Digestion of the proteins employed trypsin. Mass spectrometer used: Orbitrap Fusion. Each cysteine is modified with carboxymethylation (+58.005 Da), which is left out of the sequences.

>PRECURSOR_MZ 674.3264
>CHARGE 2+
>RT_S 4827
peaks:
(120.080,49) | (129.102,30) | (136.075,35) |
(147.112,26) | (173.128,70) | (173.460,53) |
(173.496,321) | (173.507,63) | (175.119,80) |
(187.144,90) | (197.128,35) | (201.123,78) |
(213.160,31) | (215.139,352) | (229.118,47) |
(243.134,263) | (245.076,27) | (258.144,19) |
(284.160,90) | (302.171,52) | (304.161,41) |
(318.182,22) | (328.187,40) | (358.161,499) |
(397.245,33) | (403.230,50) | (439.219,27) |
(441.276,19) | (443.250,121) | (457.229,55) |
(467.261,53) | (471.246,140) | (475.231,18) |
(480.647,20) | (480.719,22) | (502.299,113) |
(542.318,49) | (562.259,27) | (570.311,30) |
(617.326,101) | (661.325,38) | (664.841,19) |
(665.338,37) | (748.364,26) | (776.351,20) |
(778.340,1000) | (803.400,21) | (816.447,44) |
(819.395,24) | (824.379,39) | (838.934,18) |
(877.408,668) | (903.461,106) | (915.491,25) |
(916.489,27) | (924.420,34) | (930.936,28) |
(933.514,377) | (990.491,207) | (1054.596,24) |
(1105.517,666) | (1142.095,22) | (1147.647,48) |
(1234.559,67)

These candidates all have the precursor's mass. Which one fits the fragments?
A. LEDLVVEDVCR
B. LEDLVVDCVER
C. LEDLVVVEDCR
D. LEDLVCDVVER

D, namely LEDLVCDVVER. b and y ion matches: 10 for A, 12 for B, 10 for C and 14 for D.

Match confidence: very high
Matched peaks: 175.12 (y1) | 201.12 (internal-DL-28) | 213.16 (internal-LV) | 215.14 (a2) | 229.12 (internal-DL) | 243.13 (b2) | 245.08 (internal-ED) | 304.16 (y2) | 328.19 (internal-DLV) | 358.16 (b3) | 403.23 (y3) | 443.25 (a4) | 457.23 (internal-EDLV) | 471.25 (b4) | 502.30 (y4) | 542.32 (a5) | 570.31 (b5) | 617.33 (y5) | 778.34 (y6) | 877.41 (y7) | 990.49 (y8) | 1105.52 (y9) | 1234.56 (y10)